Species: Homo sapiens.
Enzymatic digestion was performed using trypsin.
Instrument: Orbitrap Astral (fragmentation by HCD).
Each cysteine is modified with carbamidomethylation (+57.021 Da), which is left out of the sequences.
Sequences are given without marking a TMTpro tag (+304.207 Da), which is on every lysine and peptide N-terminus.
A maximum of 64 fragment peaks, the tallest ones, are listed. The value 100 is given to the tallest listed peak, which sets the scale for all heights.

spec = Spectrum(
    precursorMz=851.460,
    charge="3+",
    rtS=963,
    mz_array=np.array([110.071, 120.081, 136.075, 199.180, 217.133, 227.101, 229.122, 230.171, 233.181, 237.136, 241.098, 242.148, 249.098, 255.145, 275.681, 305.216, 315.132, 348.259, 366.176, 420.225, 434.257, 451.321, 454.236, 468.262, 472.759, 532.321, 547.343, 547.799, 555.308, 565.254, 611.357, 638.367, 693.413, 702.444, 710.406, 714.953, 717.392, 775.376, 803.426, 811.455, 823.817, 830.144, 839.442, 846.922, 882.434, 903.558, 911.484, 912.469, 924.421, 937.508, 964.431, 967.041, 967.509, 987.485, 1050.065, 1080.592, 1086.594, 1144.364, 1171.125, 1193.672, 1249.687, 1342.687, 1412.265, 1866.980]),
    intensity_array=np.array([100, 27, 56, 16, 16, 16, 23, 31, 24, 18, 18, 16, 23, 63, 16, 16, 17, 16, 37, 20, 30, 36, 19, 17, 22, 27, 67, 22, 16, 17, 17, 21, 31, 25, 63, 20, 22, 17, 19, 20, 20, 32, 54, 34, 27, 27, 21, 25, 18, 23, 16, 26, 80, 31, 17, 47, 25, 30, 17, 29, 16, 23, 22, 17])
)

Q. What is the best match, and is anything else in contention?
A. {"EIYEQLLQEGIDHLLAQHV": "99%"}

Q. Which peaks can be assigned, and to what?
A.
H immonium: 110.071
Y immonium: 136.075
y2-H2O: 237.136
y2: 255.145
intact tag: 305.216
QEG internal: 315.132
y3-NH3: 366.176
b1: 434.257
y4: 454.236
b2: 547.343
b3: 710.406
a4: 811.455
b4: 839.442
b5: 967.509
b15++: 1050.065
b6: 1080.592
b7: 1193.672
y12-NH3: 1342.687

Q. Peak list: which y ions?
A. y2 and y4.

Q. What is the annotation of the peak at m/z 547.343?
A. That's b2 at m/z 547.343, in other words the first 2 residues (EI), charge 1+.